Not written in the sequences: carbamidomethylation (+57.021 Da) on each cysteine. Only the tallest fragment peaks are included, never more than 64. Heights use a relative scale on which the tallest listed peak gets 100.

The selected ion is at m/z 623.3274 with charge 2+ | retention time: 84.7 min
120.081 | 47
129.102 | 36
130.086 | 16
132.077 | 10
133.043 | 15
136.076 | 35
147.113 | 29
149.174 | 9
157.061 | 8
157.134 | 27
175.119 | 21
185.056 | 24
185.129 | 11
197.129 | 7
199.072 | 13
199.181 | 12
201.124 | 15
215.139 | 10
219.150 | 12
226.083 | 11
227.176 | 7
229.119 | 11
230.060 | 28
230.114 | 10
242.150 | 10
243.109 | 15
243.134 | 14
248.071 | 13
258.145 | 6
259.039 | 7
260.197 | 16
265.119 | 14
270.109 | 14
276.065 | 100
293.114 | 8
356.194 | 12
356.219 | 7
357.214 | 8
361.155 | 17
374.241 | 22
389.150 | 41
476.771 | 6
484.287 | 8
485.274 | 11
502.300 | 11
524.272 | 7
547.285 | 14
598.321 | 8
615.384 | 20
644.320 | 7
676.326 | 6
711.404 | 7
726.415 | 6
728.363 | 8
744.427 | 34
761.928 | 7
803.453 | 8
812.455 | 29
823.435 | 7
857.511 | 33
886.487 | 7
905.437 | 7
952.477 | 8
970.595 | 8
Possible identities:
1) CDIIELQNLK (high, 99%)
Modified residues: only the fixed ones
Precursor mass error: -2.6 ppm
Matched intensity: 46%
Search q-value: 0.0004
From protein: Pyridoxal phosphate homeostasis protein (HMPREF0397_0206, D5RAH1)
Residues: 141-150
Order taken from the database: C1-D2
Peak assignments: 129.102 y1-H2O; 130.086 y1-NH3; 133.043 a1; 147.113 y1; 248.071 a2; 260.197 y2; 276.065 b2; 356.194 int. LQN; 356.219 int. IIE; 357.214 y3-NH3; 361.155 a3; 374.241 y3; 389.150 b3; 484.287 y4-H2O; 485.274 y4-NH3; 502.300 y4; 615.384 y5; 726.415 y6-H2O; 744.427 y6; 857.511 y7; 970.595 y8

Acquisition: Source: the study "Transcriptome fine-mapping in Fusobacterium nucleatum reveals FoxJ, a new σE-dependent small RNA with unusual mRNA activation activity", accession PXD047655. Sample origin: Fusobacterium nucleatum subsp. nucleatum ATCC 23726. Digestion was done with trypsin. Recorded with HCD fragmentation (instrument: Orbitrap Fusion).